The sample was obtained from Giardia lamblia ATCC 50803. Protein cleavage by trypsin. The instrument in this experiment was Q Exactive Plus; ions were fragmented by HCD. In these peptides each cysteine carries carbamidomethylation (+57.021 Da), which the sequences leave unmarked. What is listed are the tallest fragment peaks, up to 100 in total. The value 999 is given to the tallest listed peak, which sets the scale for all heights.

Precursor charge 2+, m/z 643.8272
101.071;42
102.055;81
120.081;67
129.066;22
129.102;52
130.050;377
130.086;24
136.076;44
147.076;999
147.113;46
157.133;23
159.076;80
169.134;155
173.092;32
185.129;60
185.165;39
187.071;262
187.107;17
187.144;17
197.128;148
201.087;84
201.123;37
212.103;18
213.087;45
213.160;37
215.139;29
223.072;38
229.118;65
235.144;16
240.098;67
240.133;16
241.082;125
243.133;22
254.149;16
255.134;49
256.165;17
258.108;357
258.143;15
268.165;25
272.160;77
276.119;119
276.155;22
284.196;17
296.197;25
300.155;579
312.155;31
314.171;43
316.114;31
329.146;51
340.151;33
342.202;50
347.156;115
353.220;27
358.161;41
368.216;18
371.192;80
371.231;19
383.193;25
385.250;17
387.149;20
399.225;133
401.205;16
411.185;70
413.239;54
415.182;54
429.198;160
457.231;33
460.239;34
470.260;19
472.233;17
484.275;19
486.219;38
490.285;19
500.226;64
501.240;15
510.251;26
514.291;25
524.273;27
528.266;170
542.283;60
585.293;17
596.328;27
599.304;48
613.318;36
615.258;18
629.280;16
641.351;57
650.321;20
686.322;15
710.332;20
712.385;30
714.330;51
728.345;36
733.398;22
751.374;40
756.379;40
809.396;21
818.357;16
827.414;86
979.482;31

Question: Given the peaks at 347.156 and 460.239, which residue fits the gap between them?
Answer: The step is 113.083; leucine or isoleucine (L/I) has residue mass 113.084 and matches it.

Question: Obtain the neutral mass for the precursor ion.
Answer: By the relation M = (m/z − 1.00728) × 2, M is 1285.640 Da.

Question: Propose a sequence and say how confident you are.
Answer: DALVEIDAIAEQ
Probability correct: 0.99

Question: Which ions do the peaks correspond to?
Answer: 147.08 [y1] | 276.12 [y2] | 347.16 [y3] | 460.24 [y4] | 187.07 [b2] | 300.16 [b3] | 399.23 [b4] | 528.27 [b5] | 641.35 [b6] | 756.38 [b7] | 827.41 [b8] | 129.07 [y1-18] | 130.05 [y1-17] | 258.11 [y2-18] | 329.15 [y3-18] | 629.28 [y6-17] | 510.25 [b5-18] | 159.08 [a2] | 272.16 [a3] | 371.23 [a4] | 157.13 [int. AL-28] | 173.09 [int. AE-28] | 185.13 [int. AL] | 185.17 [int. LV-28] | 201.09 [int. AE] | 201.12 [int. VE-28] | 213.16 [int. LV] | 215.14 [int. EI-28] | 229.12 [int. VE] | 243.13 [int. EI] | 256.17 [int. AIA] | 284.20 [int. ALV] | 314.17 [int. IAE] | 340.15 [int. EID-18] | 342.20 [int. LVE] | 358.16 [int. EID] | 371.19 [int. DAIA] | 413.24 [int. ALVE] | 429.20 [int. EIDA] | 457.23 [int. VEID] | 101.07 [imm Q] | 102.06 [imm E]